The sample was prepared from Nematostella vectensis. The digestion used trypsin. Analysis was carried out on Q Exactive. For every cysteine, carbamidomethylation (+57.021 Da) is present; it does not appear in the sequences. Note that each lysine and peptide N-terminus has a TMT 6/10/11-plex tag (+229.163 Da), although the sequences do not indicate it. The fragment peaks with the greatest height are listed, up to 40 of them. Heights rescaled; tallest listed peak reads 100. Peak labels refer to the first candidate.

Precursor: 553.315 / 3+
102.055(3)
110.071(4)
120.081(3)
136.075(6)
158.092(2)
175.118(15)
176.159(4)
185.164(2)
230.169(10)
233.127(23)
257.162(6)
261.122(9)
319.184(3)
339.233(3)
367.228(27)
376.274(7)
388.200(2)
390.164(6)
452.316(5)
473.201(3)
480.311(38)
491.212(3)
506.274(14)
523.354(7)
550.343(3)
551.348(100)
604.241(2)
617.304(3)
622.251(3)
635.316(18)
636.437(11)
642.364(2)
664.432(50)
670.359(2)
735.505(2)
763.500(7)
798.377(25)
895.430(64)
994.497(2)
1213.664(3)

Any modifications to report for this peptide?
The answer is no.

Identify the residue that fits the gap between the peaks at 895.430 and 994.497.
Between the peaks lies a gap of 99.067, matching valine (V), for which the residue mass is 99.068.

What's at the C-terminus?
Residue: arginine (R).

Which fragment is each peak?
m/z 175.118: y1 +R
m/z 506.274: y4 +TMV
m/z 635.316: y5 +E
m/z 798.377: y6 +Y
m/z 895.430: y7 +P
m/z 994.497: y8 +V
m/z 367.228: b1 +H
m/z 480.311: b2 +L
m/z 551.348: b3 +A
m/z 664.432: b4 +L
m/z 763.500: b5 +V
m/z 158.092: y1-NH3
m/z 257.162: y2-NH3
m/z 388.200: y3-NH3
m/z 617.304: y5-H2O
m/z 339.233: a1
m/z 452.316: a2
m/z 523.354: a3
m/z 636.437: a4
m/z 735.505: a5
m/z 233.127: int. PY-CO
m/z 261.122: int. PY
m/z 390.164: int. PYE
m/z 491.212: int. PYET
m/z 622.251: int. PYETM
m/z 102.055: immonium E
m/z 110.071: immonium H
m/z 136.075: immonium Y
m/z 230.169: tag ion

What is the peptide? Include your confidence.
1. HLALVPYETMVR, 99%

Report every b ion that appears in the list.
b1, b2, b3, b4 and b5.